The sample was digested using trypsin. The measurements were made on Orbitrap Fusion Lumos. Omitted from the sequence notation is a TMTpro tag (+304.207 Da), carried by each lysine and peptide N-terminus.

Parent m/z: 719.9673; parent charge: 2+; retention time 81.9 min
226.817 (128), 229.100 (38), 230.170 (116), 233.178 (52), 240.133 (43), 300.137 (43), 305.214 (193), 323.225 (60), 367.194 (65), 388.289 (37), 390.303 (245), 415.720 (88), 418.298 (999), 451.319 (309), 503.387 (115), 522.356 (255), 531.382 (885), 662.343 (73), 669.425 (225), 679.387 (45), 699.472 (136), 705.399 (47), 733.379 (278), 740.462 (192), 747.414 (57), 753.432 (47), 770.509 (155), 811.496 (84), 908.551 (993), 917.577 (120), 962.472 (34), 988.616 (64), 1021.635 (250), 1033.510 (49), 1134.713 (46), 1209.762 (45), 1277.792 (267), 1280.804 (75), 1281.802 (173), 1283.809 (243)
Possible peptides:
  LLPAAFAK (near certain, 99%)
Theoretical neutral mass: 1437.9205 Da | Matched intensity: 71% | Stretches of unproven order: none
Marked peaks: y1 +K 451.319; y2 +A 522.356; y3 +F 669.425; y4 +A 740.462; y5 +A 811.496; y6 +P 908.551; y7 +L 1021.635; b1 +L 418.298; b2 +L 531.382; b4 +PA 699.472; b5 +A 770.509; b6 +F 917.577; b7 +A 988.616; a1 390.303; a2 503.387; int. PAA 240.133; tag ion 305.214